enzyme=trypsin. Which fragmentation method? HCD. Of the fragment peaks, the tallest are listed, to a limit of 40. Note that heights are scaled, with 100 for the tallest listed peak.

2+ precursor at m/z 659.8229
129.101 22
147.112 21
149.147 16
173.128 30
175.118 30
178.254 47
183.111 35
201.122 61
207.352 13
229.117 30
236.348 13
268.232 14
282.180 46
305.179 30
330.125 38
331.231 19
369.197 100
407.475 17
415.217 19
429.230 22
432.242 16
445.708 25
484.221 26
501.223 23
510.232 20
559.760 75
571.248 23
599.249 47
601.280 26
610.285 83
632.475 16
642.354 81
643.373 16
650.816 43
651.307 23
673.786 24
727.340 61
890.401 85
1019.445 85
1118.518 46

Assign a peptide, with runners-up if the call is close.
VTVEYKDDHGR (secure)

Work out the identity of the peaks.
173.128,a2
175.118,y1
183.111,b2-H2O
201.122,b2
229.117,VE internal
282.180,b3-H2O
369.197,y3
429.230,b4
445.708,y7^2
484.221,y4
501.223,y8-H2O^2
510.232,y8^2
559.760,y9^2
599.249,y5
601.280,y10-H2O^2
610.285,y10^2
650.816,p-H2O^2
651.307,p-NH3^2
727.340,y6
890.401,y7
1019.445,y8
1118.518,y9

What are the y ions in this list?
y1, y3, y4, y5, y6, y7, y8, y9 and y10.